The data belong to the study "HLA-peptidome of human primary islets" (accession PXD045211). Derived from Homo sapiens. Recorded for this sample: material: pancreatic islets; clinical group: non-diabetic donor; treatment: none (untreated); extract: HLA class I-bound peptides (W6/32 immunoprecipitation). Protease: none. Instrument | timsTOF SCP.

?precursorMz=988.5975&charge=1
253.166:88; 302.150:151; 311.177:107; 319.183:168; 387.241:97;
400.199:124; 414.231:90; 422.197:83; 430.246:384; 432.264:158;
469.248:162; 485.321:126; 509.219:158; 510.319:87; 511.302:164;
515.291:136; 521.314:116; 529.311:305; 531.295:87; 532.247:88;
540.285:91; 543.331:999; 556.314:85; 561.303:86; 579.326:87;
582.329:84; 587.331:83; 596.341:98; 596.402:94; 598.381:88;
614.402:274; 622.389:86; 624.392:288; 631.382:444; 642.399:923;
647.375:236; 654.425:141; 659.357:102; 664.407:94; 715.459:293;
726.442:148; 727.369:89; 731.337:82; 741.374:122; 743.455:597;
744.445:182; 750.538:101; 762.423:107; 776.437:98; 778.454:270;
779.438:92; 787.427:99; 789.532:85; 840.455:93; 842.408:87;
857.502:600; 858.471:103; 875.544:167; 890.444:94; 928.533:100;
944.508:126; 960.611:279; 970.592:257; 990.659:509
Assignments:
internal PFG 302.150
internal PFGK 430.246
internal FGKV 432.264
internal PFGKV 529.311
b5 543.331
a6 614.402
b6-H2O 624.392
y6 631.382
b6 642.399
a7 715.459
b7-NH3 726.442
b7 743.455
y7 778.454
b8-NH3 840.455
b8 857.502
y8-NH3 858.471
parent-H2O 970.592
Top candidate: LPFGKVTNL
Probability: 0.90
Other candidates: LPFGKVTNI (0.10)
Precursor error: +15.1 ppm
Share of listed intensity explained: 52%
Observed mass: 987.590 Da